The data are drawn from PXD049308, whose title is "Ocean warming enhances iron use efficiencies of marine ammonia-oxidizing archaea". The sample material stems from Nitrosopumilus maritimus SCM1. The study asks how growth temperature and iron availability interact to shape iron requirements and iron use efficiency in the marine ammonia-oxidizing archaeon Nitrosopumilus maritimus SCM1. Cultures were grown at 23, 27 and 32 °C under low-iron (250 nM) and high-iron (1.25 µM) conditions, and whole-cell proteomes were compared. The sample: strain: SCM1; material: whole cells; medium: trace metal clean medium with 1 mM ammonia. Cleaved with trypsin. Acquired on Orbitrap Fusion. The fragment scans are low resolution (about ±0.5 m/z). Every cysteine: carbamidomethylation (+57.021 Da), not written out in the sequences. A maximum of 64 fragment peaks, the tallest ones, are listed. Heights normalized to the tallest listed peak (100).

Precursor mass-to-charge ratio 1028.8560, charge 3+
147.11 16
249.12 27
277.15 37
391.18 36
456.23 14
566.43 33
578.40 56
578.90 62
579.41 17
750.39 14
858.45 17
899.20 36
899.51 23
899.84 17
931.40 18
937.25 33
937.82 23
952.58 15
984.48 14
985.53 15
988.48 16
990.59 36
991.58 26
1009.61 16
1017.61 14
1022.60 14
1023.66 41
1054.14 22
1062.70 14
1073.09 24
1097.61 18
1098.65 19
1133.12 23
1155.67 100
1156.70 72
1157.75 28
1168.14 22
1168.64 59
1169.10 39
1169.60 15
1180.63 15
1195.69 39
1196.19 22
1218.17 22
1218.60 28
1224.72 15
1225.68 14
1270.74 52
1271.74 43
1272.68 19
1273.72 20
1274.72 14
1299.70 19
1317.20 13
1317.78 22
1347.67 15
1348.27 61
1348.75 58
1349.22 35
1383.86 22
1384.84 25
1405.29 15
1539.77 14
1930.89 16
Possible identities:
  FENPYVAASHGTVDNVIDPAETRPMLIK 90%
Formula: C137H214N36O43S
Calculated monoisotopic mass: 3083.5386 Da
Precursor mass error: +2.4 ppm
Intensity explained: 32%
Bond coverage: 8 of 27
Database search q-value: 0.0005
Protein: Carboxyl transferase (Nmar_0272, A9A340)
Protein positions: 466-493
Neutral mass: 3083.546 Da
Order not shown by the fragments: F1-E2, P4-V6, A7-V16, P19-E21, T22-I27
Peak identities:
ion	m/z
y1	147.11
y7	858.45
y10	1155.67
y11	1270.74
y12	1383.86
y22 2+	1168.14
y26 3+	937.25
b2	277.15
b3	391.18
b6	750.39
b10-H2O	1098.65
a2	249.12
y25 3+ or b17-H2O 2+	899.20
y25 2+ or b25-H2O 2+	1347.67
y10 13C	1156.70
y11 13C	1271.74